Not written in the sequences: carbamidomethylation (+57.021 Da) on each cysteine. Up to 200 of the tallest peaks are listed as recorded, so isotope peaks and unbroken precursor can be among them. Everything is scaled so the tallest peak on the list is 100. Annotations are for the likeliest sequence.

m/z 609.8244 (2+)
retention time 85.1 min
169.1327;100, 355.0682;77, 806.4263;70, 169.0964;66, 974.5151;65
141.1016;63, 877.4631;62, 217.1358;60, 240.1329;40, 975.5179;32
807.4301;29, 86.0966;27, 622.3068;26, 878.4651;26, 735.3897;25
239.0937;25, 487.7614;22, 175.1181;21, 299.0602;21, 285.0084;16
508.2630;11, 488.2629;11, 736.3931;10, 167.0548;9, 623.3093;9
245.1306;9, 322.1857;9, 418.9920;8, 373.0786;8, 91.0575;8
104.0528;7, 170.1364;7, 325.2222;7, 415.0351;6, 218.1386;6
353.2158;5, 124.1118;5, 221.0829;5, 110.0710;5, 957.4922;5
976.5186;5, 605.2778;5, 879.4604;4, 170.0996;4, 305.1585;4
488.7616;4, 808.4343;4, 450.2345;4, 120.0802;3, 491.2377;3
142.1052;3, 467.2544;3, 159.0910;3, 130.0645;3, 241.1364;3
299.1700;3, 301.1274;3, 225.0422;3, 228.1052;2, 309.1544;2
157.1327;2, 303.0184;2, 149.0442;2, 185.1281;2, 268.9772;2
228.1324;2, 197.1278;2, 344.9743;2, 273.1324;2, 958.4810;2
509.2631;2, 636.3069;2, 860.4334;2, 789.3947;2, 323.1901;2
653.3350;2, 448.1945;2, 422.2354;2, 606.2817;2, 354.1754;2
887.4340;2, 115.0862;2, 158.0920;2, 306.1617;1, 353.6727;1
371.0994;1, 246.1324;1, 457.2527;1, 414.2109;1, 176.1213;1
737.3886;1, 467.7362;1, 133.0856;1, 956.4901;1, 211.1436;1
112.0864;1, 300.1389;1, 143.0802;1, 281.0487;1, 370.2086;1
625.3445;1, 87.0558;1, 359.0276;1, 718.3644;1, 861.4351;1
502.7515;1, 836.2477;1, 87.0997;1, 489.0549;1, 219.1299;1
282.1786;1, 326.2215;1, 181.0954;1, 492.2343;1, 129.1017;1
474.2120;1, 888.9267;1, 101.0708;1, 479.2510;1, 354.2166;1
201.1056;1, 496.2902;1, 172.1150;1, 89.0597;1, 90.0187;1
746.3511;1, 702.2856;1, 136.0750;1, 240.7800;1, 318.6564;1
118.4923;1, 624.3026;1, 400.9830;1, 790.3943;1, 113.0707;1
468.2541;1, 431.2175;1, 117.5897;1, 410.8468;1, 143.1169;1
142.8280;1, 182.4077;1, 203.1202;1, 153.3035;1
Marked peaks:
- 175.12: y1 +R
- 322.19: y2 +F
- 508.26: y3 +W
- 622.31: y4 +N
- 735.39: y5 +L
- 806.43: y6 +A
- 877.46: y7 +A
- 974.52: y8 +P
- 487.76: y8(2+)
- 245.13: b2 +LM
- 158.09: y1-NH3
- 305.16: y2-NH3
- 491.24: y3-NH3
- 605.28: y4-NH3
- 718.36: y5-NH3
- 789.39: y6-NH3
- 860.43: y7-NH3
- 957.49: y8-NH3
- 479.25: y8-NH3(2+)
- 217.14: a2
- 115.09: internal AA-CO
- 141.10: internal PA-CO
- 143.08: internal AA
- 157.13: internal AL-CO
- 169.10: internal PA
- 185.13: internal AL
- 228.13: internal LN
- 240.13: internal PAA
- 273.13: internal NW-CO
- 299.17: internal ALN
- 301.13: internal NW
- 353.22: internal PAAL
- 370.21: internal AALN
- 414.21: internal LNW
- 448.19: internal NWF
- 653.34: internal PAALNW
- 86.10: immonium L/I
- 87.06: immonium N
- 104.05: immonium M
- 112.09: immonium R-NH3
- 120.08: immonium F
- 159.09: immonium W
- 87.10: immonium L/I isotope
- 142.11: internal PA-CO isotope
- 170.10: internal PA isotope
- 176.12: y1 isotope
- 218.14: a2 isotope
- 241.14: internal PAA isotope
- 246.13: b2 isotope
- 306.16: y2-NH3 isotope
- 323.19: y2 isotope
- 354.22: internal PAAL isotope
- 488.26: y8(2+) isotope
- 488.76: y8(2+) 2nd isotope
- 509.26: y3 isotope
- 606.28: y4-NH3 isotope
- 623.31: y4 isotope
- 736.39: y5 isotope
- 790.39: y6-NH3 isotope
- 807.43: y6 isotope
- 808.43: y6 2nd isotope
- 861.44: y7-NH3 isotope
- 878.47: y7 isotope
- 975.52: y8 isotope
- 976.52: y8 2nd isotope
Assignment: LMPAALNWFR (0.99)
Modifications: none; Chemical formula: C58H87N15O12S; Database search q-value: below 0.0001; Protein: Urate oxidase N-terminal domain-containing protein (NITMOv2_4065, A0A0K2GHX6); Order not fixed by the main ion series: L1-M2

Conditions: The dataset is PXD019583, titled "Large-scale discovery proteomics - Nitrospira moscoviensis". Taxonomy: Nitrospira moscoviensis. Experimental condition: run type: fraction series; strain: M-1; genome: NZ_CP011801.1; material: cells; medium: NOB mineral salts medium with nitrite; setting: membrane bioreactor, steady state; extract: soluble protein fraction, high pH reversed-phase fractionated; fraction: high pH fraction 8. The protease used was trypsin. The instrument was Q Exactive.